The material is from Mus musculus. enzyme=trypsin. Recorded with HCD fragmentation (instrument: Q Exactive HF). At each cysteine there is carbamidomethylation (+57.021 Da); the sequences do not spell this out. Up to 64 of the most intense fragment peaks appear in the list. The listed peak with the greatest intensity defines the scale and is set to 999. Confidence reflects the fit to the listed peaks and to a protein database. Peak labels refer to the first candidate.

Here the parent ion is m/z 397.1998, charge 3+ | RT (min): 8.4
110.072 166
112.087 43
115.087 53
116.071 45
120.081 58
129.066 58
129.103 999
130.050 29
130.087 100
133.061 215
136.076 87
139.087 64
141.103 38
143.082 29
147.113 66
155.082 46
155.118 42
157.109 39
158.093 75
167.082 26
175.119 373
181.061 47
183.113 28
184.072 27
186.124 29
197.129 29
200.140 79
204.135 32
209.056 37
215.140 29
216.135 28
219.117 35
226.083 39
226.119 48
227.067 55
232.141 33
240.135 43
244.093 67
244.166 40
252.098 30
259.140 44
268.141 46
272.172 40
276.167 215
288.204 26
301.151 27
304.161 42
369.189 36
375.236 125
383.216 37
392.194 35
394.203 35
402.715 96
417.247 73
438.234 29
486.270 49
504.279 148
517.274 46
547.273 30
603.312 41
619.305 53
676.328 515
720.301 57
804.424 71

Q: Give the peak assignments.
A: 676.328 (y6), 175.119 (y1), 276.167 (y2), 504.279 (y4), 375.236 (y3), 402.715 (y7²⁺), 158.093 (y1-NH3), 804.424 (y7), 244.093 (b2), 227.067 (b2-NH3), 619.305 (y5), 486.270 (y4-H2O), 259.140 (y2-NH3), 112.087 (imm R-NH3), 157.109 (y1-H2O), 226.083 (b2-H2O), 394.203 (y7-NH3²⁺), 438.234 (y8²⁺), 301.151 (y5-H2O²⁺)

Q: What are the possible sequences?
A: DQAAKGDEVTR
Reliability: almost certain, 99%

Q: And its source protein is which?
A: Polyadenylate-binding protein-interacting protein 1 (Paip1, Q8VE62), residues 175 to 185.

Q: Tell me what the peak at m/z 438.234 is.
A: It is y8²⁺ at m/z 438.234: the last 8 residues (AKGDEVTR), charge 2+.